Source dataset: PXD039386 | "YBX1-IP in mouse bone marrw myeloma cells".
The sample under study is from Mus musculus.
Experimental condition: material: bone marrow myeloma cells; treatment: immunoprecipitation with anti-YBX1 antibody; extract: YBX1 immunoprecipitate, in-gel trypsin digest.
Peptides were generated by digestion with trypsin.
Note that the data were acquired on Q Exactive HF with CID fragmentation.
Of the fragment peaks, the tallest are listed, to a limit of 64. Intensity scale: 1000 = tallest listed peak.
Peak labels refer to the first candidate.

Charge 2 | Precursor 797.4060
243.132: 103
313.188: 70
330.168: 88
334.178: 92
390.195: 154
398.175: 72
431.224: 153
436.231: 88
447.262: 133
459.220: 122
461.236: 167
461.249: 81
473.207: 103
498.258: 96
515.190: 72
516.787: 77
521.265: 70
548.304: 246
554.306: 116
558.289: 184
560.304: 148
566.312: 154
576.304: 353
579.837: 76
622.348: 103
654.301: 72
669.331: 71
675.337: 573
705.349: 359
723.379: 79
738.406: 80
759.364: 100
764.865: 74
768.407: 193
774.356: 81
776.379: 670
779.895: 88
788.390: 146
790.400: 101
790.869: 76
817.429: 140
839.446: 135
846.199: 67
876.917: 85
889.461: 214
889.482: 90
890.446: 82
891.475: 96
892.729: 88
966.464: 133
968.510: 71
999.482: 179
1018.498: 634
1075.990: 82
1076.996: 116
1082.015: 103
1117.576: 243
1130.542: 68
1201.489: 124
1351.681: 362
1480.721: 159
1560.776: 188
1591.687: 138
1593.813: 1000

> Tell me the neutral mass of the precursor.
1592.797 Da [(m/z − 1.00728) × 2].

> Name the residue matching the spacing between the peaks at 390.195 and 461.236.
A difference of 71.041 is observed; it matches alanine (A), residue mass 71.037.

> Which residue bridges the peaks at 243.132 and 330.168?
The gap is 87.036, which matches serine (S), residue mass 87.032.

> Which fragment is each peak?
{"b2": 243.132, "b3": 330.168, "int(SFV)": 334.178, "y3": 390.195, "y8-H2O++": 436.231, "b4-H2O": 459.220, "y4": 461.236, "b5-H2O": 558.289, "y5": 560.304, "b5": 576.304, "y6": 675.337, "b6": 705.349, "y7-NH3": 759.364, "y7": 776.379, "parent-H2O++": 788.390, "y8": 889.461, "y9": 1018.498, "y10": 1117.576, "y12": 1351.681, "y13": 1480.721, "parent": 1593.813}

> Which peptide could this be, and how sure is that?
LESFVELTDVANEK
Confidence in the match: 99%
Other candidates: nothing close

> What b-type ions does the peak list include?
b2, b3, b5 and b6.

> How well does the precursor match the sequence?
Using the theoretical m/z of 797.4040, one obtains an error of +2.6 ppm.

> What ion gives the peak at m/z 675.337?
m/z 675.337 is identified as y6, representing the last 6 residues (DVANEK), charge 1+.